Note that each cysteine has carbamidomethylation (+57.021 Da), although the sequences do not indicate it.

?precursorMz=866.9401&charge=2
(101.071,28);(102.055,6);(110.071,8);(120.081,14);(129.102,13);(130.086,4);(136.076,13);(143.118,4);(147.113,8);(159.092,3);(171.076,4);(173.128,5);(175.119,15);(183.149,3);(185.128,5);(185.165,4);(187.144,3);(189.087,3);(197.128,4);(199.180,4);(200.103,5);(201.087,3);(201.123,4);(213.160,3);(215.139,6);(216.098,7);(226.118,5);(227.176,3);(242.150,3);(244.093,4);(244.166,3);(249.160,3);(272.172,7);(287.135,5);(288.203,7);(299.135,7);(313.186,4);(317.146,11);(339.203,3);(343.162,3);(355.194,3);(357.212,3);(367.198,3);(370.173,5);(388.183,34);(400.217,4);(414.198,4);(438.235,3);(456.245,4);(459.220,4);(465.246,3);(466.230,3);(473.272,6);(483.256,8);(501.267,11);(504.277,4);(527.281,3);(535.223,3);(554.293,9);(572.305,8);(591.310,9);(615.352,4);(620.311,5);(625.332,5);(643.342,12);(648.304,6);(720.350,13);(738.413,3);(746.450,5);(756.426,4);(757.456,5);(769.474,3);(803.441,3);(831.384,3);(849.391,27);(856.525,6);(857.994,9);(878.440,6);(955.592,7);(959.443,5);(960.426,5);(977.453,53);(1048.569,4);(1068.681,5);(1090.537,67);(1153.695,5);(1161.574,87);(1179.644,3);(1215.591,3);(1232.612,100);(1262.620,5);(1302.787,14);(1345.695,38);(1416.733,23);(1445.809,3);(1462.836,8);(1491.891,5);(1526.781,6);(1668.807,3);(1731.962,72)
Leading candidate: TSQALAALQEESSELR
ID confidence: 99%
Lower-ranked matches: none in contention
Modifications: none | Formula: C71H121N21O29 | Precursor mass error: +1.0 ppm | Explained intensity: 65% | Order not fixed by the main ion series: T1-S2, S13-E14
Explained peaks:
1232.612  y11+
1161.574  y10+
1090.537  y9+
977.453  y8+
1345.695  y12+
388.183  b4+
101.071  immonium Q
849.391  y7+
1416.733  y13+
175.119  y1+
720.350  y6+
643.342  b7+
501.267  b5+
317.146  b3+
591.310  y5+
554.293  b6-H2O+
483.256  b5-H2O+
572.305  b6+
216.098  internal-SQ
288.203  y2+
299.135  b3-H2O+
473.272  a5+
1526.781  y14-H2O+
102.055  immonium E
959.443  y8-H2O+
370.173  b4-H2O+
287.135  internal-SQA
960.426  y8-NH3+
200.103  internal-QA
625.332  b7-H2O+
185.128  internal-AL
313.186  internal-QAL
400.217  y3-NH3+
756.426  b8+
171.076  b2-H2O+
504.277  y4+
831.384  y7-H2O+
738.413  b8-H2O+
242.150  internal-LQ
1215.591  y11-NH3+
189.087  b2+

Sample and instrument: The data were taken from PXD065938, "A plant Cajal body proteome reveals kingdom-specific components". In terms of species, the sample is from Nicotiana benthamiana. Sample details: material: leaf nuclear fractions and isolated Cajal bodies; extract: fluorescence-activated sorted nuclei and particles, crosslink reversed; method: label-free, Orbitrap Exploris 480, top20 HCD; pooled peak list. Digested with trypsin. These are deconvoluted peaks, so an ion of higher charge, the precursor included, can appear at its 1+ m/z.